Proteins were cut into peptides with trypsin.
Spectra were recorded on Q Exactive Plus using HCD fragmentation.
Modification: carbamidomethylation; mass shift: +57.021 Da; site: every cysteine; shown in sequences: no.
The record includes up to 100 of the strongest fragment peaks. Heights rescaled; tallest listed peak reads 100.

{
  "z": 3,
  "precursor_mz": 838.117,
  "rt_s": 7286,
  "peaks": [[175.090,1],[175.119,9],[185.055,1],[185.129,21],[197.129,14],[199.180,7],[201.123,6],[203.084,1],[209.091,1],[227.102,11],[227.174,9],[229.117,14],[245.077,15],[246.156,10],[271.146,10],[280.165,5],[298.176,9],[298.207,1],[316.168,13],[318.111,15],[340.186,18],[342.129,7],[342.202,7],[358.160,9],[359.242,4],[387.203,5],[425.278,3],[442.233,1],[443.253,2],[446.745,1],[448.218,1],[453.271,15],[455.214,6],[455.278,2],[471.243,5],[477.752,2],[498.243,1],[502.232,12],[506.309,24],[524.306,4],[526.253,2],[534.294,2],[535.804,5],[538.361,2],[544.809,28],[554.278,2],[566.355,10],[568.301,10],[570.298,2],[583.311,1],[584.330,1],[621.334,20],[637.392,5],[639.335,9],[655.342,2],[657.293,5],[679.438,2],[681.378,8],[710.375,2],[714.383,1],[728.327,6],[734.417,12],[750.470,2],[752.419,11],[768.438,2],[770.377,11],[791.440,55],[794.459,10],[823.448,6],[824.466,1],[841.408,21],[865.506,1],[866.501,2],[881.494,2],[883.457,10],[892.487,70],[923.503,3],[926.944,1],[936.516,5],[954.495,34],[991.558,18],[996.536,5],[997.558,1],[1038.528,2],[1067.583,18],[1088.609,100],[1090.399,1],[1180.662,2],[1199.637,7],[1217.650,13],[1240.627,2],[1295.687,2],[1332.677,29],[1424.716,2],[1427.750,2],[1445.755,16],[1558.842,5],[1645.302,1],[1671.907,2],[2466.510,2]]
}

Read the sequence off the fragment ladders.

With m/z 838.117 and charge 3+, the precursor has a neutral mass of 2511.329 Da.

Beginning at water plus a proton (19.018), read the y ions from the C-terminus:
y1 175.119: +156.101 = R
y2 246.156: +71.037 = A
y3 359.242: +113.086 = L/I
y4 506.309: +147.067 = F
y5 621.334: +115.025 = D
y6 734.417: +113.083 = L/I
y7 791.440: +57.023 = G
y8 892.487: +101.047 = T
y9 991.558: +99.071 = V
y10 1088.609: +97.051 = P
y11 1217.650: +129.041 = E
y12 1332.677: +115.027 = D
y13 1445.755: +113.078 = L/I
y14 1558.842: +113.087 = L/I
From: last y ion; to: whole peptide (MH+); difference: 953.49 = an unread stretch

Starting from a proton (1.007), the b series reads from the N-terminus:
b2 185.129: +184.122 = tentatively A + L/I, order unknown
b3 316.168: +131.039 = M
b4 387.203: +71.035 = A
b5 502.232: +115.029 = D
b7 728.327: +226.095 = tentatively E + P, order unknown
b8 841.408: +113.081 = L/I
b9 954.495: +113.087 = L/I
b10 1067.583: +113.088 = L/I
b11 1180.662: +113.079 = L/I
b12 1295.687: +115.025 = D

These steps get as far as <184.122>MAD<226.095>LLLLDEPVTGLDFLAR, leaving the gaps open. Each L may be isoleucine.

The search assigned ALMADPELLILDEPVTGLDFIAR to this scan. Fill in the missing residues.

The gap of 184.122 is AL, calculated 184.121.
The gap of 226.095 is PE, calculated 226.095.
Its calculated mass is 2511.329 Da, and the precursor gives 2511.329.

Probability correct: 0.99
Fragment ions: 1088.609 is y10; 892.487 is y8; 791.440 is y7; 954.495 is b9; 1332.677 is y12; 544.809 is y10^2+; 506.309 is y4; 185.129 is b2; 841.408 is b8; 621.334 is y5; 991.558 is y9; 1067.583 is b10; 340.186 is internal-PEL; 1445.755 is y13; 318.111 is internal-MAD; 453.271 is internal-PELL; 245.077 is internal-DE; 197.129 is internal-PV; 229.117 is internal-LD; 1217.650 is y11; 316.168 is b3; 734.417 is y6; 502.232 is b5; 227.102 is internal-PE; 566.355 is internal-PELLI; 246.156 is y2; 298.176 is internal-PVT; 175.119 is y1; 358.160 is internal-LDE; 227.174 is internal-LL; 342.202 is internal-ILD; 199.180 is internal-LL-28; 342.129 is internal-DPE; 1199.637 is y11-18; 728.327 is b7; 455.214 is internal-DPEL; 201.123 is internal-VT; 387.203 is b4; 535.804 is y10-18^2+; 280.165 is internal-PVT-18; 1558.842 is y14; 471.243 is internal-ILDE; 359.242 is y3; 679.438 is internal-PELLIL; 1295.687 is b12; 1427.750 is y13-18; 1180.662 is b11; 714.383 is y13-18^2+; 203.084 is internal-MA; 583.311 is internal-PVTGLD; 446.745 is y8^2+; 175.090 is internal-MA-28; 209.091 is internal-PE-18